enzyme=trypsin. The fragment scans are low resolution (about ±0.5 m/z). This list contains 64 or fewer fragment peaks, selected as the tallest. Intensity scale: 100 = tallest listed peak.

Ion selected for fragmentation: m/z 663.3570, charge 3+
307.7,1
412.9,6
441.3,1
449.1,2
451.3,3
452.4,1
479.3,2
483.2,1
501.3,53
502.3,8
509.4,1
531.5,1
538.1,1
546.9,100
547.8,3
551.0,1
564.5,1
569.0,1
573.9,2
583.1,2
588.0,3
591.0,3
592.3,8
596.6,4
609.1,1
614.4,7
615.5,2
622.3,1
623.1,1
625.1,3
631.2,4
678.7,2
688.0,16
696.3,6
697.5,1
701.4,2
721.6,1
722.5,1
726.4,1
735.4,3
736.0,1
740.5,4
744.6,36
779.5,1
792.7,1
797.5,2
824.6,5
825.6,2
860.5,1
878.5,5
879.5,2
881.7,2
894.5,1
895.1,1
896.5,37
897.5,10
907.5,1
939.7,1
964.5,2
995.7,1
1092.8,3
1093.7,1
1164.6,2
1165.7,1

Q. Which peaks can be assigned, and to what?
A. y8++ (412.9), y5+ (501.3), y5+ 13C (502.3), y12++ (546.9), y6+ (614.4), y6+ 13C (615.5), y14++ (625.1), b17++ or y16-H2O++ (688.0), b18++ (744.6), y8+ (824.6), y8+ 13C (825.6), b11-H2O+ (878.5), b11-H2O+ 13C (879.5), y9+ (881.7), b11+ (896.5), b11+ 13C (897.5), y12+ (1092.8), y12+ 13C (1093.7)

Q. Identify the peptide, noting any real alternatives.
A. LSPPGGSGSGVPGGGPLLPTAGR 99%

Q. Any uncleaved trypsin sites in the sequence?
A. Count: 0.

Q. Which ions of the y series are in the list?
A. y5, y6, y8, y9, y12 and y14.

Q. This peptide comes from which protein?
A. Neuroligin-2 (Nlgn2, Q69ZK9, Mus musculus), residues 713 to 735 (other genes whose proteins hold it: 1).